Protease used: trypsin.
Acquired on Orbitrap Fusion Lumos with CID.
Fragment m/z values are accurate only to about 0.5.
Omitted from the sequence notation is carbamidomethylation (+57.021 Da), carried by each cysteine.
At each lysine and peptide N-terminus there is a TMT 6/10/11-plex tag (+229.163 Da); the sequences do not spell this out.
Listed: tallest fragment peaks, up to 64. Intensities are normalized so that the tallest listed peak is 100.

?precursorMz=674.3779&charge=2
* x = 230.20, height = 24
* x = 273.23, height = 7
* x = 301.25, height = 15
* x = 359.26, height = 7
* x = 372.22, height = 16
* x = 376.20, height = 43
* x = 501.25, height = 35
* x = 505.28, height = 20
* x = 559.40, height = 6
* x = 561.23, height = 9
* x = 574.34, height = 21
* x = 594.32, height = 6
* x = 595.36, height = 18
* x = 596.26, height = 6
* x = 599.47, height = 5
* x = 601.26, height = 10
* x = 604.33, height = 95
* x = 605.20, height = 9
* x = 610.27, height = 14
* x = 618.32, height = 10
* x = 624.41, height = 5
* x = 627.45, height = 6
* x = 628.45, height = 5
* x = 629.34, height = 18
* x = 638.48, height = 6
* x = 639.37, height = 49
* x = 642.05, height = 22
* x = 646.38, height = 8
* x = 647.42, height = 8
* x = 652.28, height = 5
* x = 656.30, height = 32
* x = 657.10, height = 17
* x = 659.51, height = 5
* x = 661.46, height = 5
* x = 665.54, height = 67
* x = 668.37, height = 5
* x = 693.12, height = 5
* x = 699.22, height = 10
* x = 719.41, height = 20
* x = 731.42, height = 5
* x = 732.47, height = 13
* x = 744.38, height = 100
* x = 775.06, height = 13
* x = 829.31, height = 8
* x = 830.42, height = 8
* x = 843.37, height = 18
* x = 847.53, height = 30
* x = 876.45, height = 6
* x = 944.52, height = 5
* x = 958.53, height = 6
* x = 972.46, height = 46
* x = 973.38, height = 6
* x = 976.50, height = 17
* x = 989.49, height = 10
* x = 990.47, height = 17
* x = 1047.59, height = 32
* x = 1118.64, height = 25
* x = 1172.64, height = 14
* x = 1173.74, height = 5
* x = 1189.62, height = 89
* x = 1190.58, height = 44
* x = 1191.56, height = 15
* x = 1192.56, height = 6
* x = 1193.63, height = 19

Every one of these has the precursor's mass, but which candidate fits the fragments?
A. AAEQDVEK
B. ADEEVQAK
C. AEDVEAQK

Option A.

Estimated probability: 99%
Peak identities: 376.20 (y1+), 505.28 (y2+), 604.33 (y3+), 719.41 (y4+), 847.53 (y5+), 976.50 (y6+), 1047.59 (y7+), 301.25 (b1+), 372.22 (b2+), 501.25 (b3+), 629.34 (b4+), 744.38 (b5+), 843.37 (b6+), 972.46 (b7+), 359.26 (y1-NH3+), 830.42 (y5-NH3+), 958.53 (y6-H2O+), 273.23 (a1+), 944.52 (a7+), 665.54 (prec-H2O++), 605.20 (y3+ M+1), 973.38 (b7+ M+1)